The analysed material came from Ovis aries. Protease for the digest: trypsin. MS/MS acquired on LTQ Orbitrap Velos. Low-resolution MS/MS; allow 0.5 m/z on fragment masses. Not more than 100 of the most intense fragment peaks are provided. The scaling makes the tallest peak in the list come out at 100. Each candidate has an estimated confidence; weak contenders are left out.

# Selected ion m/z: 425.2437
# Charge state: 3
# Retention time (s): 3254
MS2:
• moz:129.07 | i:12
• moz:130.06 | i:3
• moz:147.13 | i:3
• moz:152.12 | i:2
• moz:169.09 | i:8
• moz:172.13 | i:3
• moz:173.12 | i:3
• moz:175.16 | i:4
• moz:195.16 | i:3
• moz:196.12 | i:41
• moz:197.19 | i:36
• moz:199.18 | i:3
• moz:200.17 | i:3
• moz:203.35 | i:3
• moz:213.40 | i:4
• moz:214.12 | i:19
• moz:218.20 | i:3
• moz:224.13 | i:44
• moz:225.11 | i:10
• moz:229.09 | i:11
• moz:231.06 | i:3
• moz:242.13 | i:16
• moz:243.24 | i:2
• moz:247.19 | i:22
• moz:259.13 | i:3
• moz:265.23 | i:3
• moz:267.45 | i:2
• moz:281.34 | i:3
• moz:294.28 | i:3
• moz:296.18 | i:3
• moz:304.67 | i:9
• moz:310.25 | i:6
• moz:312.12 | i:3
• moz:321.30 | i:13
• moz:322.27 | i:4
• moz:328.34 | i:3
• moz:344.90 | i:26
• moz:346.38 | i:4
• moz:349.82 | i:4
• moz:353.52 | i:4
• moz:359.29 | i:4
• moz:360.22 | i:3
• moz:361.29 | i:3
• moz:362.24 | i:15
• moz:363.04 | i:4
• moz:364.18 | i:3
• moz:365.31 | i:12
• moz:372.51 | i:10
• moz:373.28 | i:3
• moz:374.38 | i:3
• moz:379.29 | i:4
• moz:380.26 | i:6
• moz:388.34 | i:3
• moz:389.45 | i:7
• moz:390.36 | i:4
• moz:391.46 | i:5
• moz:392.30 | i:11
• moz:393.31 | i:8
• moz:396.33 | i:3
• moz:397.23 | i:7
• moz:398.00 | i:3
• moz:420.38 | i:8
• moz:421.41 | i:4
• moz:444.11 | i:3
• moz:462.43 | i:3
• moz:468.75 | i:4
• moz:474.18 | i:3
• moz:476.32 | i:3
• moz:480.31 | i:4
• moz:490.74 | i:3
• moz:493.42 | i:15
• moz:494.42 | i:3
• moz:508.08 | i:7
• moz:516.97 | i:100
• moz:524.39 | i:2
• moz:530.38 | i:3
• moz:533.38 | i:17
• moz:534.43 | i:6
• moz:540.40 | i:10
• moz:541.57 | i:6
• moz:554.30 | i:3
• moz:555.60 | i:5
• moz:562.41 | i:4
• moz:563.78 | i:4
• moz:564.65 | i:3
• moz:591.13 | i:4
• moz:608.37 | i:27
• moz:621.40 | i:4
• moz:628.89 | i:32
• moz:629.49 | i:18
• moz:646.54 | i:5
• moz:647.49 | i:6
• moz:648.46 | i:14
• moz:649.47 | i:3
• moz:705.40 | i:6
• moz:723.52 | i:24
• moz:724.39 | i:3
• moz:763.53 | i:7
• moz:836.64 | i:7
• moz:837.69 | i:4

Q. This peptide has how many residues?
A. Number of residues: 11.

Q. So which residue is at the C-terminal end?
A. K, lysine.

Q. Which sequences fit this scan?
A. QLPVLDDFKAK
Conf.: 0.99

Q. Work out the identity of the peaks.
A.
ion	m/z
y1	147.13
y2	218.20
y3	346.38
y4	493.42
y4++	247.19
y5	608.37
y5++	304.67
y6	723.52
y6++	362.24
y9++	516.97
b2	242.13
y1-H2O	129.07
b2-H2O	224.13
b3-H2O	321.30
b5-H2O	533.38
b6-H2O	648.46
a2	214.12
y4 M+1	494.42
b5-H2O M+1	534.43
b6-H2O M+1	649.47
y6 M+1	724.39

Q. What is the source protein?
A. Serpin family D member 1 (SERPIND1, A0AC11CQF9), residues 227 to 237.

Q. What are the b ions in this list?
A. b2.

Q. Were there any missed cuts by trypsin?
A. 1, C-terminal to K9.

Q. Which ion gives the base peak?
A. m/z 516.97: y9++, the last 9 residues (PVLDDFKAK), charge 2+.